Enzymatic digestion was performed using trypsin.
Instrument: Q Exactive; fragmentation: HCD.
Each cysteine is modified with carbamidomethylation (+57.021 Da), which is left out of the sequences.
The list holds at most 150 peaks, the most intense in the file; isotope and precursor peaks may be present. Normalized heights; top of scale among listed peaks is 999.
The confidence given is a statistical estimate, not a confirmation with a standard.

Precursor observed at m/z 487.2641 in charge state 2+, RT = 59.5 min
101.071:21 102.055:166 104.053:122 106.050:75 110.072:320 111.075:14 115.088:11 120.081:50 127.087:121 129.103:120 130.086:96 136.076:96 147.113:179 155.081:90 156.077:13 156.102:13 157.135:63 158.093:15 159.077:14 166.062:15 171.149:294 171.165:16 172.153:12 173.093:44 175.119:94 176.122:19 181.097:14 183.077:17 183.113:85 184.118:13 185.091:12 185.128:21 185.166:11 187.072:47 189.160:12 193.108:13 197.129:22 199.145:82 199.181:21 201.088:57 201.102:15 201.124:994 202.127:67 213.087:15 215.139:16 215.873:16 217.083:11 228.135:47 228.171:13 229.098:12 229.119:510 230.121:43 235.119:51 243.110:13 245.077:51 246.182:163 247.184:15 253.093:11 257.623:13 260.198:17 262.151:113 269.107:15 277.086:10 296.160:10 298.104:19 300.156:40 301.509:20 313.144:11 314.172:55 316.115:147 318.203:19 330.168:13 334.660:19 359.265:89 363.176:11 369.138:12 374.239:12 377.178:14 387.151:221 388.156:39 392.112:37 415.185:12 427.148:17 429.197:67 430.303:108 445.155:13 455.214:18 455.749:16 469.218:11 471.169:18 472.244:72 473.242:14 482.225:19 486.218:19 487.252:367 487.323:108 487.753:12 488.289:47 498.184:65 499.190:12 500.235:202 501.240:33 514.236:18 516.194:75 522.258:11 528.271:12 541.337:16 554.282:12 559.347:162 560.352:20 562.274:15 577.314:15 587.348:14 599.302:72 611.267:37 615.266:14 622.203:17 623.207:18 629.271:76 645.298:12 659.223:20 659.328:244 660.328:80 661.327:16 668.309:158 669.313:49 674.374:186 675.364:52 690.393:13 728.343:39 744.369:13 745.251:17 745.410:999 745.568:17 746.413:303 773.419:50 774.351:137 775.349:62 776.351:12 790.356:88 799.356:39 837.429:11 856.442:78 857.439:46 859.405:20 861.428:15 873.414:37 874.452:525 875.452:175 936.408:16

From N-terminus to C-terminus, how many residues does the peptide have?
A total of 9 residues.

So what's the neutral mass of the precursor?
The value is 972.514 Da, the product of (m/z − 1.00728) and 2.

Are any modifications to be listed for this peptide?
Yes, this peptide carries deamidation on N4.

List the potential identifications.
1. VEAN[+0.9840]EALVK (almost certain, 99%)

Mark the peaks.
ion	m/z
immonium E	102.055
y1-H2O	129.103
y1-NH3	130.086
y1	147.113
internal-AL-CO	157.135
internal-AN[+0.9840]-CO	159.077
internal-EA-CO	173.093
internal-EA-H2O	183.077
internal-AL	185.128
internal-AN[+0.9840]	187.072
internal-EA	201.088
a2	201.124
a2 isotope	202.127
internal-N[+0.9840]E-CO	217.083
y2-H2O	228.171
b2	229.119
b2 isotope	230.121
internal-N[+0.9840]E	245.077
y2	246.182
y2 isotope	247.184
internal-EAL-H2O	296.160
internal-EAN[+0.9840]-H2O	298.104
b3	300.156
internal-EAL	314.172
internal-EAN[+0.9840]	316.115
y3	359.265
internal-AN[+0.9840]EA	387.151
internal-AN[+0.9840]EA isotope	388.156
b4	415.185
internal-N[+0.9840]EAL	429.197
y4	430.303
internal-EAN[+0.9840]E	445.155
y5-H2O	541.337
y5	559.347
y5 isotope	560.352
b6	615.266
y6	674.374
b7	728.343
y7	745.410
y7 isotope	746.413
y8-H2O	856.442
y8-H2O isotope	857.439
y8	874.452
y8 isotope	875.452

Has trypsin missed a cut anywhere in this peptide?
No missed cleavages.

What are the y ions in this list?
y1, y2, y3, y4, y5, y6, y7 and y8.